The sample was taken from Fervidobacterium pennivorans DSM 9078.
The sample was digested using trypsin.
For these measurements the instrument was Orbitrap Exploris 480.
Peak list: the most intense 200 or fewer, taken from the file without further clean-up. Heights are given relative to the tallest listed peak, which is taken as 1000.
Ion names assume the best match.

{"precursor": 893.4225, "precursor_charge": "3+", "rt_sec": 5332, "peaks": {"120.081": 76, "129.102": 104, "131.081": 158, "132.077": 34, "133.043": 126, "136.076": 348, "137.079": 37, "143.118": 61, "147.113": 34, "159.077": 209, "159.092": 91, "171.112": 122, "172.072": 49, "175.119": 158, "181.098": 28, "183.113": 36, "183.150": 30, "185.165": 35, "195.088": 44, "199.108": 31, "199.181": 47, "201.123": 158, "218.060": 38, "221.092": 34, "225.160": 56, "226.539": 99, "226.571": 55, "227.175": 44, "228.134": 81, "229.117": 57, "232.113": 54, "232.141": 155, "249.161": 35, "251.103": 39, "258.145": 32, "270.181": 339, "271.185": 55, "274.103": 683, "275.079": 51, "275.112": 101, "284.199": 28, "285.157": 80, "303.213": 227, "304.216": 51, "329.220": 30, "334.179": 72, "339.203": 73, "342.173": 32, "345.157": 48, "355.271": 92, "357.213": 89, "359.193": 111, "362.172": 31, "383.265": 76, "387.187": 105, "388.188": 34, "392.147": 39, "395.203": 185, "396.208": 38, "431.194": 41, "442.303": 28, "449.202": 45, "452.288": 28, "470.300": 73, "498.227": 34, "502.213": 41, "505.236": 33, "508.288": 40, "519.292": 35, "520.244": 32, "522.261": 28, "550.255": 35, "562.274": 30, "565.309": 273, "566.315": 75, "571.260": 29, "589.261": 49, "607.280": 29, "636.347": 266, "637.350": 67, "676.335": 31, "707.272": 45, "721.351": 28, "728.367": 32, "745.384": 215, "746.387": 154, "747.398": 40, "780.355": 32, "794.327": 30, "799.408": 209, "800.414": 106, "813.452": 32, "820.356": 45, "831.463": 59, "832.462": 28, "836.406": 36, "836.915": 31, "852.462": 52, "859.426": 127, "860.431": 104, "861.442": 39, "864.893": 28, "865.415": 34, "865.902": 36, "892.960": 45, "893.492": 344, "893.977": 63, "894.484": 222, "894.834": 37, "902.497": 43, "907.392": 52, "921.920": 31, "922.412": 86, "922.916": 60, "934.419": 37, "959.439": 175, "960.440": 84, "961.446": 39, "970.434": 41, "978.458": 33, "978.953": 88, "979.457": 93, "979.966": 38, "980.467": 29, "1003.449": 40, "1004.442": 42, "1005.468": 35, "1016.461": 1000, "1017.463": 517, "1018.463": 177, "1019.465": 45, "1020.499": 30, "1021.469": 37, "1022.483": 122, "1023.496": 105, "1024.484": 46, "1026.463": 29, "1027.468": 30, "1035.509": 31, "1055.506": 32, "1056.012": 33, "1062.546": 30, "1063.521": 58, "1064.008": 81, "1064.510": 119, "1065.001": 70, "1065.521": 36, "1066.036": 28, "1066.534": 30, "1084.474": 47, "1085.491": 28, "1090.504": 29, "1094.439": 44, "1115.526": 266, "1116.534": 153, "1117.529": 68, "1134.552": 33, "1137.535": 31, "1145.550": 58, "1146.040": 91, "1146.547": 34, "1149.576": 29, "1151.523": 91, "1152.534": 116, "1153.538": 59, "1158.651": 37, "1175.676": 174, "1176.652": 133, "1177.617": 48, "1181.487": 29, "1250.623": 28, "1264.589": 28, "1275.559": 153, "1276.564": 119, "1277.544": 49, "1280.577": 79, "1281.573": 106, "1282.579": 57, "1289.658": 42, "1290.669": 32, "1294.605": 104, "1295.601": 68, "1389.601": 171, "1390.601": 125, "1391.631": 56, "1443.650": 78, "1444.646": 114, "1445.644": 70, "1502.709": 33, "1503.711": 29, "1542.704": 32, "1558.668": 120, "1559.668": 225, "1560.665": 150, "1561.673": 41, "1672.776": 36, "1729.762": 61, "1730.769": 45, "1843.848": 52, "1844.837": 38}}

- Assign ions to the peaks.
  1016.461 y9, 1017.463 y9 iso1, 136.076 imm Y, 270.181 b3, 565.309 y5, 1115.526 y10, 636.347 y6, 799.408 y7, 395.203 y3, 1018.463 y9 iso2, 959.439 y8, 1389.601 y12, 175.119 y1, 232.141 y2, 1116.534 y10 iso1, 1275.559 y11, 133.043 imm C(cam), 1390.601 y12 iso1, 171.112 b2, 1276.564 y11 iso1, 800.414 y7 iso1, 355.271 a4, 357.213 internal GVIS, 960.440 y8 iso1, 383.265 b4, 566.315 y5 iso1, 470.300 b5, 334.179 internal GLY, 1117.529 y10 iso2, 637.350 y6 iso1, 143.118 a2, 831.463 b8, 271.185 b3 iso1, 449.202 internal SPTY, 1019.465 y9 iso3, 902.497 b9, 1289.658 b12, 508.288 y4, 961.446 y8 iso2, 396.208 y3 iso1, 137.079 imm Y iso1, 1290.669 b12 iso1, 813.452 b8-H2O, 362.172 internal PTY, 442.303 a5, 832.462 b8 iso1, 452.288 b5-H2O

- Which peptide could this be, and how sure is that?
  LGVISPTYAC(+57.02)NLNC(+57.02)VGC(+57.02)YAGLYGR
Conf.: secure, 99%
Alternatives: -
Likely co-fragmented peptide: SADLYGILNGIDYEEYNPETDKR (3+), giving 159.077 b2, 274.103 b3, 303.213 y2, 387.187 b4, 519.292 y4, 745.384 y6, 859.426 y7, 1022.483 y8, 1280.577 y10, 1558.668 y12